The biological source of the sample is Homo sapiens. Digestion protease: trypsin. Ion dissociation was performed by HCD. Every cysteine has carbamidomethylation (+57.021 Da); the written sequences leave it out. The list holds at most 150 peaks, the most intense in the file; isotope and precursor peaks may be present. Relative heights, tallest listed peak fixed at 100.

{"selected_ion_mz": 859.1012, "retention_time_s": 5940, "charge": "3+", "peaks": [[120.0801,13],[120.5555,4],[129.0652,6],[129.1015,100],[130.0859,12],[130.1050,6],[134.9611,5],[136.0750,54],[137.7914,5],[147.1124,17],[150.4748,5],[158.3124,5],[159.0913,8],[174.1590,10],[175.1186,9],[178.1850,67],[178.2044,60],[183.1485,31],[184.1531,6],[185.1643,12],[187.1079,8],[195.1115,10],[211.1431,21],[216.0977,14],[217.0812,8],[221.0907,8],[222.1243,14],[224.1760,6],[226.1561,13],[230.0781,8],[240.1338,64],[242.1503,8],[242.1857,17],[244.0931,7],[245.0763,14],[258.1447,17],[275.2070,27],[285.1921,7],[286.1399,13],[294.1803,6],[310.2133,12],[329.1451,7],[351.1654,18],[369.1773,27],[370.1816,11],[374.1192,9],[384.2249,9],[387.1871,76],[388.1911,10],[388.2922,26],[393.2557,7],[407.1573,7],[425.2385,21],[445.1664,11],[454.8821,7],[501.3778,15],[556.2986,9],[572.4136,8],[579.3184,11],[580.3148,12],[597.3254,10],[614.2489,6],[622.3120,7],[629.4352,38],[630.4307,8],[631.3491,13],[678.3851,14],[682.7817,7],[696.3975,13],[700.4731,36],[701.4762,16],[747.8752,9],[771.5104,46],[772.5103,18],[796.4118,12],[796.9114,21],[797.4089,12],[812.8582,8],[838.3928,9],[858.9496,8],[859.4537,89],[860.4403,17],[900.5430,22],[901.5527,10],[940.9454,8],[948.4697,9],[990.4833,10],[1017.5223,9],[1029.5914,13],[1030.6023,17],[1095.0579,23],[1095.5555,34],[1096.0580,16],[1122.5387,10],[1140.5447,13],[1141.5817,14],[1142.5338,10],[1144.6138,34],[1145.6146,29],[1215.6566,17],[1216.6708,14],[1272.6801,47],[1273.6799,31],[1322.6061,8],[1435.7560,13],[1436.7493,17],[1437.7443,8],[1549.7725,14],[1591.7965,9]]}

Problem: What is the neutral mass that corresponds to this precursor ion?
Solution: Computed: 2574.282 Da. Method: (m/z − 1.00728) × 3.

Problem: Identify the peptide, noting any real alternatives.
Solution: EKEPIVDNTNYGADEEAAGALLKK (99%)

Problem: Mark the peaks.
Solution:
129.0652,internal-GA
129.1015,y1-H2O
130.0859,y1-NH3
130.1050,y1-H2O iso1
136.0750,imm. Y
147.1124,y1
183.1485,internal-PI-CO
184.1531,internal-PI-CO iso1
211.1431,internal-PI
216.0977,internal-NT
217.0812,internal-DE-CO
221.0907,internal-YG
230.0781,internal-DN
240.1338,b2-H2O
242.1503,internal-GAL
242.1857,internal-LK
244.0931,internal-GAD
245.0763,internal-DE
258.1447,b2
275.2070,y2
310.2133,internal-PIV
329.1451,internal-VDN
369.1773,b3-H2O
370.1816,b3-H2O iso1
374.1192,internal-DEE
387.1871,b3
388.1911,b3 iso1
388.2922,y3
407.1573,internal-YGAD
425.2385,internal-PIVD
445.1664,internal-DNTN
501.3778,y4
572.4136,y5
579.3184,b5-H2O
597.3254,b5
629.4352,y6
678.3851,b6-H2O
696.3975,b6
700.4731,y7
701.4762,y7 iso1
771.5104,y8
772.5103,y8 iso1
900.5430,y9
901.5527,y9 iso1
1029.5914,y10
1030.6023,y10 iso1
1095.0579,y21(2+)
1095.5555,y21(2+) iso1
1096.0580,y21(2+) iso2
1122.5387,b10-H2O
1140.5447,b10
1142.5338,b22-NH3(2+)
1144.6138,y11
1145.6146,y11 iso1
1215.6566,y12
1272.6801,y13
1273.6799,y13 iso1
1435.7560,y14
1436.7493,y14 iso1
1437.7443,y14 iso2
1549.7725,y15

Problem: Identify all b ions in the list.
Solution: b2, b3, b5, b6 and b10.

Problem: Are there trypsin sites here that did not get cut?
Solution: After K2 and K23; 2 in total.

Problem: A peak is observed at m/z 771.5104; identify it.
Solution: The signal at m/z 771.5104 is annotated y8: the last 8 residues (AAGALLKK), charge 1+.